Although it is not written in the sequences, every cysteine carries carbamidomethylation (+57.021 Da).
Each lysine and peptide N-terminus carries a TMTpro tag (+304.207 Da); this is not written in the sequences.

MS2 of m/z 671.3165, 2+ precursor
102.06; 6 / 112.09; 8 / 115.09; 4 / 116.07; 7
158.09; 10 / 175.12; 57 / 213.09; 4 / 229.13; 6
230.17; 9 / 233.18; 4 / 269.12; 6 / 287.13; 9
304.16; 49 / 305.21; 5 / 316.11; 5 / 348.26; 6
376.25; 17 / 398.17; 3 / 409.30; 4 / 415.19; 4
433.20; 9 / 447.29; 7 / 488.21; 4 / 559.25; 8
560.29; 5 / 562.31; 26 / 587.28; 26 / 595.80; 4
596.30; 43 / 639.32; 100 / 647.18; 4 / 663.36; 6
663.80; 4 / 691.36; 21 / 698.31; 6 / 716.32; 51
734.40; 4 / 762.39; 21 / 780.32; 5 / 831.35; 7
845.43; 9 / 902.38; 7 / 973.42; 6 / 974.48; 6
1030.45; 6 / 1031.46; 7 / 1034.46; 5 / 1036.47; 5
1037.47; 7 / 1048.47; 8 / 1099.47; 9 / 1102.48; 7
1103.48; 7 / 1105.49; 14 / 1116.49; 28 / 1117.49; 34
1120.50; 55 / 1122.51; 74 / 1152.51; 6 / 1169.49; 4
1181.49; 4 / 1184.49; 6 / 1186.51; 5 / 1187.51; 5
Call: AADEAM[Oxidation]EER (99%)
PTMs: oxidation on M6
Formula: C47[13C]7H89N13[15N]2O22S
Mass error: -1.4 ppm
Backbone bonds with an ion: 8 of 8
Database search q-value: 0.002
Taxon: Homo sapiens
Observed mass: 1340.618 Da
Interpreted peaks:
102.06; 6 = imm E / 112.09; 8 = imm R-NH3 / 115.09; 4 = unknown / 116.07; 7 = unknown
158.09; 10 = y1-NH3+ / 175.12; 57 = y1+ / 213.09; 4 = unknown / 229.13; 6 = unknown
230.17; 9 = unknown / 233.18; 4 = unknown / 269.12; 6 = unknown / 287.13; 9 = y2-NH3+
304.16; 49 = y2+ / 305.21; 5 = whole tag / 316.11; 5 = internal-ADE / 348.26; 6 = a1+
376.25; 17 = b1+ / 398.17; 3 = unknown / 409.30; 4 = unknown / 415.19; 4 = y3-H2O+
433.20; 9 = y3+ / 447.29; 7 = b2+ / 488.21; 4 = unknown / 559.25; 8 = unknown
560.29; 5 = unknown / 562.31; 26 = b3+ / 587.28; 26 = y5-CH4SO+ / 595.80; 4 = unknown
596.30; 43 = unknown / 639.32; 100 = prec-CH4SO++ / 647.18; 4 = unknown / 663.36; 6 = a4+
663.80; 4 = unknown / 691.36; 21 = b4+ / 698.31; 6 = unknown / 716.32; 51 = y6-CH4SO+
734.40; 4 = a5+ / 762.39; 21 = b5+ / 780.32; 5 = y6+ / 831.35; 7 = y7-CH4SO+
845.43; 9 = b6-CH4SO+ / 902.38; 7 = y8-CH4SO+ / 973.42; 6 = unknown / 974.48; 6 = unknown
1030.45; 6 = unknown / 1031.46; 7 = unknown / 1034.46; 5 = unknown / 1036.47; 5 = unknown
1037.47; 7 = unknown / 1048.47; 8 = unknown / 1099.47; 9 = unknown / 1102.48; 7 = unknown
1103.48; 7 = unknown / 1105.49; 14 = unknown / 1116.49; 28 = unknown / 1117.49; 34 = unknown
1120.50; 55 = unknown / 1122.51; 74 = unknown / 1152.51; 6 = unknown / 1169.49; 4 = unknown
1181.49; 4 = unknown / 1184.49; 6 = unknown / 1186.51; 5 = unknown / 1187.51; 5 = unknown

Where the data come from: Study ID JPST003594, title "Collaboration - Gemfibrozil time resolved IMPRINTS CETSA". Organism(s): Homo sapiens. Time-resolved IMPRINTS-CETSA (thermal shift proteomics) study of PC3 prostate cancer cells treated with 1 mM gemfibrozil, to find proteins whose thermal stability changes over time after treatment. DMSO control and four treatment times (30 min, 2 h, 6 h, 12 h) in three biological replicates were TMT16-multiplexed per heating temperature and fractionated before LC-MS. The sample: strain: PC3; fraction: 12. The proteins were cleaved with trypsin. Fragmentation: HCD; instrument: Q Exactive.